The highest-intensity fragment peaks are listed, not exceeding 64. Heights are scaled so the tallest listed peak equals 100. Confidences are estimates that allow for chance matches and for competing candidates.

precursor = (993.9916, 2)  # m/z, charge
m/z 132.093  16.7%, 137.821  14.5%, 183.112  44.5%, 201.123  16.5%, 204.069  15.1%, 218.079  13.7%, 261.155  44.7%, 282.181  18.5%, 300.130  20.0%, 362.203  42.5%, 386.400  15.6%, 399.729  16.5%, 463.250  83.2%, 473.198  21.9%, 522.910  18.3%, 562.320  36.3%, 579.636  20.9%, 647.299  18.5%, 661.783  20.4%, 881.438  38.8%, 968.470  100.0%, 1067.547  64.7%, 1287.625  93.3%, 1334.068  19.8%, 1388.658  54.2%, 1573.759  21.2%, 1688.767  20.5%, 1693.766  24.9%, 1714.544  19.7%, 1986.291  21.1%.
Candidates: {"VTVNGQTGYVSGDFVTTGGK": 0.99}
Modifications: none
Chemical formula: C86H135N23O31
Monoisotopic mass: 1985.9694 Da
Precursor error: -0.4 ppm
Bond coverage: 11 of 19
Interpreted peaks: 183.112 (b2-H2O); 201.123 (b2); 261.155 (y3); 282.181 (b3-H2O); 300.130 (int. NGQ); 362.203 (y4); 463.250 (y5); 562.320 (y6); 881.438 (y9); 968.470 (y10); 1067.547 (y11); 1287.625 (y13); 1388.658 (y14); 1573.759 (y16)

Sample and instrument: Digestion of the proteins employed trypsin. Spectra were recorded on Q Exactive HF using HCD fragmentation.